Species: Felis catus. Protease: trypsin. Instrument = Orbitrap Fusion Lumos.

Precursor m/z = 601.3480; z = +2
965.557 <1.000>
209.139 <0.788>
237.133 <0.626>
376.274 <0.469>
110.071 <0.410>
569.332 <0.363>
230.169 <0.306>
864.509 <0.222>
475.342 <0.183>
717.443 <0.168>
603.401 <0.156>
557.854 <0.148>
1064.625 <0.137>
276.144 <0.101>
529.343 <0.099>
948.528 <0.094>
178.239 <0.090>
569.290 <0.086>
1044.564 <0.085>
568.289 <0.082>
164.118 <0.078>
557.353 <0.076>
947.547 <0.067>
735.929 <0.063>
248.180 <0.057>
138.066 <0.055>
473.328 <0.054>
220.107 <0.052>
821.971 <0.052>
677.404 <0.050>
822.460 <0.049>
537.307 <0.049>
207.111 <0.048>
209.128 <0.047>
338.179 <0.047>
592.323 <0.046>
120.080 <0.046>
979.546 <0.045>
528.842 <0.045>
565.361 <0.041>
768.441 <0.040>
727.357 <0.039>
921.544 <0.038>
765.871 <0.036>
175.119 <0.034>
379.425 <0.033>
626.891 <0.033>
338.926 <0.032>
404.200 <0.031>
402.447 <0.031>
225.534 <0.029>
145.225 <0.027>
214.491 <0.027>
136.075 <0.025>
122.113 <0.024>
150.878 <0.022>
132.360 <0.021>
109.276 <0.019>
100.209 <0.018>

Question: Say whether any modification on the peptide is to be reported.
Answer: Yes, the peptide has a TMT 6/10/11-plex tag on K8.

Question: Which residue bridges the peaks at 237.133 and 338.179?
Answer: Between the peaks lies a gap of 101.046, matching threonine (T), for which the residue mass is 101.048.

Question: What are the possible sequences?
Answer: HVTFNQVK(+229.16) - very strong

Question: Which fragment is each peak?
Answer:
* 110.071 = H immonium
* 120.080 = F immonium
* 209.139 = a2
* 230.169 = cleaved tag
* 237.133 = b2
* 338.179 = b3
* 376.274 = y1
* 475.342 = y2
* 603.401 = y3
* 717.443 = y4
* 864.509 = y5
* 947.547 = y6-18
* 948.528 = y6-17
* 965.557 = y6
* 1064.625 = y7